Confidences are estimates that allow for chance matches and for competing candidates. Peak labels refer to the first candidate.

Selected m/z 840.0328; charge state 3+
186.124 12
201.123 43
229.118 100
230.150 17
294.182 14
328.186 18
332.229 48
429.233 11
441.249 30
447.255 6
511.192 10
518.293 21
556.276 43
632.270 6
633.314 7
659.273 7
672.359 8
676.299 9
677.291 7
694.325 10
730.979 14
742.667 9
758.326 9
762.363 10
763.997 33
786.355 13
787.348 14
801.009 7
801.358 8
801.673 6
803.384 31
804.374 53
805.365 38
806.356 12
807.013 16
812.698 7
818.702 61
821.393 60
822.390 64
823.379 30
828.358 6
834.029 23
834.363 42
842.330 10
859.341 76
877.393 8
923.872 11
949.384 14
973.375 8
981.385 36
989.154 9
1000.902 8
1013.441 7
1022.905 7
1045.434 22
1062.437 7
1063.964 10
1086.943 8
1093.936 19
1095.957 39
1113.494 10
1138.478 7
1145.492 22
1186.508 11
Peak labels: 332.229 -> y3; 447.255 -> y4; 518.293 -> y5; 633.314 -> y6; 762.363 -> y7; 877.393 -> y8; 1138.478 -> y10; 923.872 -> y17 2+; 981.385 -> y18 2+; 1045.434 -> y19 2+; 1095.957 -> y20 2+; 730.979 -> y20 3+; 1145.492 -> y21 2+; 763.997 -> y21 3+; 807.013 -> y22 3+; 229.118 -> b2; 328.186 -> b3; 429.233 -> b4; 672.359 -> b6; 1000.902 -> b18 2+; 1093.936 -> b20 2+; 949.384 -> y18-CH4SO 2+; 1013.441 -> y19-CH4SO 2+; 1063.964 -> y20-CH4SO 2+; 1086.943 -> y20-H2O 2+; 1113.494 -> y21-CH4SO 2+; 201.123 -> a2; 818.702 -> precursor-CH4SO 3+; 834.029 -> precursor-H2O 3+; 834.363 -> precursor-NH3 3+; 186.124 -> internal GK; 230.150 -> internal TK
Putative IDs:
#1 VEVTKDEGQAEATNM(ox)DEDADGKK plus a sodium ion in place of a proton (+21.982 Da), site not determined: fairly high

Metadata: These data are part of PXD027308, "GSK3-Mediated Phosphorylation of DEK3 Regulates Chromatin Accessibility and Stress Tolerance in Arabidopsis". Taxon: Arabidopsis thaliana. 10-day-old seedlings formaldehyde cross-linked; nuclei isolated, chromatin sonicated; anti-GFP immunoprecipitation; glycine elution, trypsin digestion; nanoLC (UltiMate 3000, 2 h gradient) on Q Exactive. Experimental condition: material: seedling nuclei; time: 10 days old; genotype: DEK3 T313A-GFP (phospho-null); treatment: GFP immunoprecipitation; extract: anti-GFP pull-down of cross-linked nuclear extract. Digestion of the proteins employed trypsin. Spectra were recorded on Q Exactive using HCD fragmentation.